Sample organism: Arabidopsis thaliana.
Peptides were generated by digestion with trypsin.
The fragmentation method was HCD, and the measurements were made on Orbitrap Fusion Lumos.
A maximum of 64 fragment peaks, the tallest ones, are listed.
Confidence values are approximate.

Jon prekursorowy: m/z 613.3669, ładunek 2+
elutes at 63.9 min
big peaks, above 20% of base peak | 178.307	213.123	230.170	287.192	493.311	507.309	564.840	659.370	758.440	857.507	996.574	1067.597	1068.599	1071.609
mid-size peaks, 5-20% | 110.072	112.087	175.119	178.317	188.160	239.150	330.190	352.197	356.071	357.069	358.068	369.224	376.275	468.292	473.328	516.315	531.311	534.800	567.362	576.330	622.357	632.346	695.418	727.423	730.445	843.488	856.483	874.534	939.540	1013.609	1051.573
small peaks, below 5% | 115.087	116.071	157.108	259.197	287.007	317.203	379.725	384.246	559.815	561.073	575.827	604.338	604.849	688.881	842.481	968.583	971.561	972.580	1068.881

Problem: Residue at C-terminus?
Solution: P, proline.

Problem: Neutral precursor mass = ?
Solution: First m/z − 1.00728, then × 2: 1224.719 Da.

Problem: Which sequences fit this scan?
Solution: {"[+229.1629]-GPFQVVRPP": 0.99}

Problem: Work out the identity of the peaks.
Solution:
112.09: imm R-NH3
116.07: y1
213.12: y2
230.17: tag ion
259.20: a1
287.19: b1
352.20: y3-NH3
369.22: y3
384.25: b2
468.29: y4
507.31: b7++
531.31: b3
567.36: y5
604.85: precursor-NH3++
659.37: b4
695.42: y6
727.42: PFQVVR internal
730.45: a5
758.44: b5
842.48: y7
857.51: b6
939.54: y8
996.57: b7-NH3
1013.61: b7

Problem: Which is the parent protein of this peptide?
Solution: 12S seed storage protein CRC (CRC, Q96318), residues 306 to 314 (other genes whose proteins hold it: 1).

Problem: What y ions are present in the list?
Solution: y1, y2, y3, y4, y5, y6, y7 and y8.